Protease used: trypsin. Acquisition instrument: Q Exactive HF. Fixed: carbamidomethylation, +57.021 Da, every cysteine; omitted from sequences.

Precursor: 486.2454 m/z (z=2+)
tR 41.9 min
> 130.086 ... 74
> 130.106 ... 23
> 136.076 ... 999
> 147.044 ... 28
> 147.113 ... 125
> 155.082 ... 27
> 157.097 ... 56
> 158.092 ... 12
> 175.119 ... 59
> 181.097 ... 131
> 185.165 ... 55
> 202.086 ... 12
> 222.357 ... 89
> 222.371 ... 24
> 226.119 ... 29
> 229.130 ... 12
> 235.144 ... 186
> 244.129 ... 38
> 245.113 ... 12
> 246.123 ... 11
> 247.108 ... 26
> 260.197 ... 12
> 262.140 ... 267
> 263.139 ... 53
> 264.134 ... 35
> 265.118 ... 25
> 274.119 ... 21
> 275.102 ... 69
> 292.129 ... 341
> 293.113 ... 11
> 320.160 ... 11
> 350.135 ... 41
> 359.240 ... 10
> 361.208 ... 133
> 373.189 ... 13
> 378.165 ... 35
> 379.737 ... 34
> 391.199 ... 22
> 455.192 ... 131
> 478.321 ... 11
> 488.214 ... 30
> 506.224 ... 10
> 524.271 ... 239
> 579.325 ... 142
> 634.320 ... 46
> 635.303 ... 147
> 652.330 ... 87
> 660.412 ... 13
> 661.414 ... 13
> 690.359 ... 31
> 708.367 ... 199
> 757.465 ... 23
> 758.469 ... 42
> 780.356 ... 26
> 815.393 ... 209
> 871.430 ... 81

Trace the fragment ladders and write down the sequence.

Taking the precursor at m/z 486.2454 with its charge of 2+, we get a neutral mass of 970.476 Da.

Beginning at water plus a proton (19.018), read the y ions from the C-terminus:
y1 147.113: +128.095 = K
y2 262.140: +115.027 = D
y3 361.208: +99.068 = V
y4 524.271: +163.063 = Y
y5 652.330: +128.059 = Q
y6 815.393: +163.063 = Y
Gap between the last y ion and the whole peptide (MH+): 156.09 = a mass that would fit R, or G + V

b ions, from the N-terminus, starting at a proton (1.007):
b? 157.097: +156.090 = a mass that would fit R, or G + V
b? 320.160: +163.063 = Y

These singly charged ions give only part of the sequence: {156.090}YQYVDK.

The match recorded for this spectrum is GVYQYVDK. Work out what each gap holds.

The gap of 156.090 is GV, calculated 156.090.
Total: 970.476 Da calculated, 970.476 Da from the precursor.

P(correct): 99%
Fragment matches: 147.113: y1 | 262.140: y2 | 361.208: y3 | 524.271: y4 | 652.330: y5 | 815.393: y6 | 157.097: b2 | 320.160: b3 | 130.086: y1-NH3 | 244.129: y2-H2O | 245.113: y2-NH3 | 634.320: y5-H2O | 635.303: y5-NH3 | 235.144: int(VY-CO) | 263.139: int(VY) | 264.134: int(YQ-CO) | 292.129: int(YQ) | 378.165: int(YVD) | 391.199: int(VYQ) | 455.192: int(YQY) | 506.224: int(QYVD) | 136.076: imm Y